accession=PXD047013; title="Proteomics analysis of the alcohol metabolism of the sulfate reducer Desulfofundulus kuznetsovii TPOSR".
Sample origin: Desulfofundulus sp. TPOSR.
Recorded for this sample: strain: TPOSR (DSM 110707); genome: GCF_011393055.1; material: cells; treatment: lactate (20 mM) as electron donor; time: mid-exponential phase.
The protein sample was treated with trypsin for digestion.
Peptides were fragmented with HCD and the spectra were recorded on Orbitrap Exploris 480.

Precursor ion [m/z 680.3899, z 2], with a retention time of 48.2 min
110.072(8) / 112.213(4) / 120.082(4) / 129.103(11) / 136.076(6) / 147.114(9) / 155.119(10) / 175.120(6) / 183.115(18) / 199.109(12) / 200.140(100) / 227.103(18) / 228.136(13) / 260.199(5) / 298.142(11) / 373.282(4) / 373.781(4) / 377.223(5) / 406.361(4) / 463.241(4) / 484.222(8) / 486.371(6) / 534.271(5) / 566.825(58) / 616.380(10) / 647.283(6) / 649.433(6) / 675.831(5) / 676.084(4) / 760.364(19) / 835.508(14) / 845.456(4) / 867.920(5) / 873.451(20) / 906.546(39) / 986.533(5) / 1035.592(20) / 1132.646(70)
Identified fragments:
ion	m/z
a2+	200.140
y9+	1132.646
y9++	566.825
y7+	906.546
y8+	1035.592
int(PE)	227.103
y6+	835.508
b2+	228.136
int(PE-CO)	199.109
int(PEA)	298.142
y1-H2O+	129.103
y1+	147.114
int(PEAW)	484.222
y5+	649.433
Y immonium	136.076
y4+	486.371
int(PEAWY)	647.283
y2+	260.199
int(AWYL)	534.271
y3+	373.282
First choice: NLPEAWYLLLK
Estimated confidence: 99%
Formula: C67H102N14O16 | Mass error: +4.0 ppm | Share of listed intensity explained: 75% | Cleavages seen: 9 of 10 | Protein match: Thymidylate synthase (SAMN02745219_02458, A0A1M6IZ61) | Protein positions: 18-28